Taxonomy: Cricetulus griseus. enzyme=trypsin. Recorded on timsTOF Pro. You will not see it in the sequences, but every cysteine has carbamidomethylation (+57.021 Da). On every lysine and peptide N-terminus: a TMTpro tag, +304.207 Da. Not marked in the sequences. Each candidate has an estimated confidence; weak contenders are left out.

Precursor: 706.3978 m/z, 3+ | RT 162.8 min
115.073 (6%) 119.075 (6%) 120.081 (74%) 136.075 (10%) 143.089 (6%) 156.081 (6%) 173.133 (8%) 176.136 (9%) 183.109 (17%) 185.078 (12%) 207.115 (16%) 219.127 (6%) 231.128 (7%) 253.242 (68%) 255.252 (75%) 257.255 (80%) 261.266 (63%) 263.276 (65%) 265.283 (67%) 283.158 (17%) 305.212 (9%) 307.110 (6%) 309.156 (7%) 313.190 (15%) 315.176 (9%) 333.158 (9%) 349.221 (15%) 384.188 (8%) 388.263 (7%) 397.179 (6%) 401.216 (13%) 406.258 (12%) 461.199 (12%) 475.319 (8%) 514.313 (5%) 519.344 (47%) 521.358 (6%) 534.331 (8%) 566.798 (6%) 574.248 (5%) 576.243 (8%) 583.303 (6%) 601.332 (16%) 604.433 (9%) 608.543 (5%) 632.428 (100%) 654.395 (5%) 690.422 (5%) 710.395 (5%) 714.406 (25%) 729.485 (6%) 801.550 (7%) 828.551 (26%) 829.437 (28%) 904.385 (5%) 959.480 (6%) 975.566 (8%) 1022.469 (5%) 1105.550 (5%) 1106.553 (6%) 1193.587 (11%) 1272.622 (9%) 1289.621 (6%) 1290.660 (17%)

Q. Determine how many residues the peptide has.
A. Number of residues: 16.

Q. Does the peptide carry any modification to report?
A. No modification to report.

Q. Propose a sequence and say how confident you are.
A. TLLPVPSFEDISIPER 0.99

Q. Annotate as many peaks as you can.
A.
* 120.081 = imm F
* 305.212 = whole tag
* 384.188 = y3-NH3
* 401.216 = y3
* 406.258 = b1
* 461.199 = internal PSFE
* 519.344 = b2
* 601.332 = y5
* 604.433 = a3
* 632.428 = b3
* 714.406 = y6
* 729.485 = b4
* 828.551 = b5
* 829.437 = y7
* 1105.550 = y9
* 1106.553 = y9 13C
* 1272.622 = y11-NH3
* 1289.621 = y11